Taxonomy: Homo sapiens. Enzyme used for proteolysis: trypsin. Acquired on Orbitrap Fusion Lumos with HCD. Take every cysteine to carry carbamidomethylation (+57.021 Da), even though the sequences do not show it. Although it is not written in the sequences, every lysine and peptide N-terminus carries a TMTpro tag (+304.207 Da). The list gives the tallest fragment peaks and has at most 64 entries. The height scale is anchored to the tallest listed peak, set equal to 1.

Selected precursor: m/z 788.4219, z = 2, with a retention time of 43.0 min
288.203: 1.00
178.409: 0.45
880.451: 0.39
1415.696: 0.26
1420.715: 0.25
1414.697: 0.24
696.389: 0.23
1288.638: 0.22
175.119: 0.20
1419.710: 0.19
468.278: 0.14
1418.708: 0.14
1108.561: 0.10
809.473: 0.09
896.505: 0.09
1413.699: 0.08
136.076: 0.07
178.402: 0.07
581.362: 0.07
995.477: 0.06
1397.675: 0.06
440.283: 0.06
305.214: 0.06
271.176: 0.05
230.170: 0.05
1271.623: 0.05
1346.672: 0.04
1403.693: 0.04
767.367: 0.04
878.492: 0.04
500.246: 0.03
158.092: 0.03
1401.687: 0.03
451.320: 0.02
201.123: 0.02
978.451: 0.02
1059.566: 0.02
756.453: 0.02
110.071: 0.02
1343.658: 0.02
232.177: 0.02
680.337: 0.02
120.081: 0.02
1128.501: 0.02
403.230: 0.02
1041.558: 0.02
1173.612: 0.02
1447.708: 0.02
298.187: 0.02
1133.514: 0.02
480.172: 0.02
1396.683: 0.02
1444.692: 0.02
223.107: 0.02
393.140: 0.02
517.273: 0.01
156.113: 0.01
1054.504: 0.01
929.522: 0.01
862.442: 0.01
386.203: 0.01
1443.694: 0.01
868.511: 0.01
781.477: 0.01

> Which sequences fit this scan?
1. YLDLSYNDIR	99%

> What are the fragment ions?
{"y2": 288.203, "y7": 880.451, "b3": 696.389, "b8": 1288.638, "y1": 175.119, "b1": 468.278, "y9": 1108.561, "b4": 809.473, "b5": 896.505, "imm. Y": 136.076, "b2": 581.362, "y8": 995.477, "a1": 440.283, "whole tag": 305.214, "y2-NH3": 271.176, "y6": 767.367, "b5-H2O": 878.492, "y4-NH3": 500.246, "y1-NH3": 158.092, "internal LS": 201.123, "y8-NH3": 978.451, "b6": 1059.566, "y5": 680.337, "y3": 403.230, "b6-H2O": 1041.558, "b7": 1173.612, "internal SYND": 480.172, "internal YND": 393.140, "y4": 517.273, "y7-H2O": 862.442, "y3-NH3": 386.203, "a5": 868.511, "a4": 781.477}

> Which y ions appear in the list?
y1, y2, y3, y4, y5, y6, y7, y8 and y9.

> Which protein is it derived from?
Volume-regulated anion channel subunit LRRC8C (LRRC8C, Q8TDW0), residues 687 to 696.

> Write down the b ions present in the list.
b1, b2, b3, b4, b5, b6, b7 and b8.